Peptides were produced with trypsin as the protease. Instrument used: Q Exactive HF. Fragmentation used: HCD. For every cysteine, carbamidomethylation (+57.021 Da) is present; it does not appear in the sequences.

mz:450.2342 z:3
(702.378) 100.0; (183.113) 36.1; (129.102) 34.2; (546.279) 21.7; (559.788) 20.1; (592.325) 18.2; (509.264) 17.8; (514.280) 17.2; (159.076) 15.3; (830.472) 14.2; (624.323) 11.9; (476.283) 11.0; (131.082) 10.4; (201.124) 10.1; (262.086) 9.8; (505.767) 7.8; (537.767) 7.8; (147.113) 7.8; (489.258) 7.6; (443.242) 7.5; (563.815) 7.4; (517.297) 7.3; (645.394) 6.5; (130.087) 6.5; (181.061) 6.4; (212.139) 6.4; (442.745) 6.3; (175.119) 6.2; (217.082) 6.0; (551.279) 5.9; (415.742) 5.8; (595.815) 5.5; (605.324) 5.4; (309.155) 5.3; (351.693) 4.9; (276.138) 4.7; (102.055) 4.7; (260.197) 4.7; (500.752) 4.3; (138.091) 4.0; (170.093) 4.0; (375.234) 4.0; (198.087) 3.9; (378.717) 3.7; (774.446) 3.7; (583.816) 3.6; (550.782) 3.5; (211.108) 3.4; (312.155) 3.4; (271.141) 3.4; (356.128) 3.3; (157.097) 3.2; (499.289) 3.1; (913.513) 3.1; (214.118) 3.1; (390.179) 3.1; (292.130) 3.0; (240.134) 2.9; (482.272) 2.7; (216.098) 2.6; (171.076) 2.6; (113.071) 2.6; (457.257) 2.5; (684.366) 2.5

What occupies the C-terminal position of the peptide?
R (arginine).

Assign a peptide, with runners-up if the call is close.
TGVNM[Oxidation]KPETTVR 0.99

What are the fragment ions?
y1 at 175.12, y3 at 375.23, y4 at 476.28, y5 at 605.32, y6 at 702.38, y6 2+ at 351.69, y7 at 830.47, y7 2+ at 415.74, y8 2+ at 489.26, y9 2+ at 546.28, y10 2+ at 595.82, y11 2+ at 624.32, b2 at 159.08, y6-H2O at 684.37, y8-CH4SO at 913.51, y8-CH4SO 2+ at 457.26, y9-CH4SO 2+ at 514.28, y9-NH3 2+ at 537.77, y10-CH4SO 2+ at 563.82, y11-CH4SO 2+ at 592.33, b3-H2O at 240.13, a2 at 131.08, int. GV-CO at 129.10, int. GV at 157.10, int. TV-H2O at 183.11, int. TV at 201.12, int. VN at 214.12, int. NM[Oxidation] at 262.09, int. GVN at 271.14, int. M[Oxidation]K at 276.14, int. NM[Oxidation]K at 390.18, immonium E at 102.06

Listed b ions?
b2.

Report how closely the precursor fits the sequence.
Taking 450.2345 as the calculated m/z, the error equals -0.7 ppm.

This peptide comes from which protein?
4-hydroxy-tetrahydrodipicolinate synthase (dapA, D8DWI3), residues 143 to 154.